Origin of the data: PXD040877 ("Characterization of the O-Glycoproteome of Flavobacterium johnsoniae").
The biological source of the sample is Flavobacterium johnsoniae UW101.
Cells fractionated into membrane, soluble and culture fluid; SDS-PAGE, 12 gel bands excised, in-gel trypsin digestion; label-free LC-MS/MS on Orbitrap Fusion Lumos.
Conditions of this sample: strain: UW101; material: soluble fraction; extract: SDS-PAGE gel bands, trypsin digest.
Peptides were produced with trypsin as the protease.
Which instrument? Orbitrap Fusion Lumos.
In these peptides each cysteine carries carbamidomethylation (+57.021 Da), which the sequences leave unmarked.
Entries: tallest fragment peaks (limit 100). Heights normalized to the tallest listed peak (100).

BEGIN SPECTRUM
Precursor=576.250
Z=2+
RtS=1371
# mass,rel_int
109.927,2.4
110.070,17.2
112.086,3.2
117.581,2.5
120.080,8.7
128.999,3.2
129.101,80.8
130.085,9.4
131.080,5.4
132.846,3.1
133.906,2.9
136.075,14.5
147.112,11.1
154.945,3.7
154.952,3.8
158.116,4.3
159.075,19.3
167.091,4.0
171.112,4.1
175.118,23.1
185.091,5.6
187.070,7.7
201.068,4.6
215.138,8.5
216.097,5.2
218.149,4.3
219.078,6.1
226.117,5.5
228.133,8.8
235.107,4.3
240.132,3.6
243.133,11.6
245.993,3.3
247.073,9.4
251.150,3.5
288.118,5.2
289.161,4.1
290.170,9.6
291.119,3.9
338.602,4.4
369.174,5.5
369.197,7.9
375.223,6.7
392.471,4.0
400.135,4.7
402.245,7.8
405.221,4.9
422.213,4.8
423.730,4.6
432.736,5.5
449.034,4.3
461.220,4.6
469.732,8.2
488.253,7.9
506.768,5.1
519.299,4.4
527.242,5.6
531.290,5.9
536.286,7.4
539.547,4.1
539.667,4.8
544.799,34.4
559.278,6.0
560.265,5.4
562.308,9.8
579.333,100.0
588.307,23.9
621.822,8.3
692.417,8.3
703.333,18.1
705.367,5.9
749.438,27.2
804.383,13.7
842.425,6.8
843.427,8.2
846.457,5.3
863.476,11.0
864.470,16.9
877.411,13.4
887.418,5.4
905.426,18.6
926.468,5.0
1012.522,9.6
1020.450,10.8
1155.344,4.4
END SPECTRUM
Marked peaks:
- 175.118: y1 +R
- 289.161: y2 +N
- 402.245: y3 +L
- 531.290: y4 +E
- 588.307: y5 +G
- 703.333: y6 +D
- 804.383: y7 +T
- 905.426: y8 +T
- 1020.450: y9 +D
- 247.073: b2 +MD
- 887.418: y8-H2O
- 219.078: a2
- 112.086: imm. R-NH3
Peptide call: MDTTDGELNR [99%]
Calculated mass: 1150.4925 Da | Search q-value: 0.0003 | Species: Flavobacterium johnsoniae | Neutral mass: 1150.485 Da | Order not shown by the fragments: none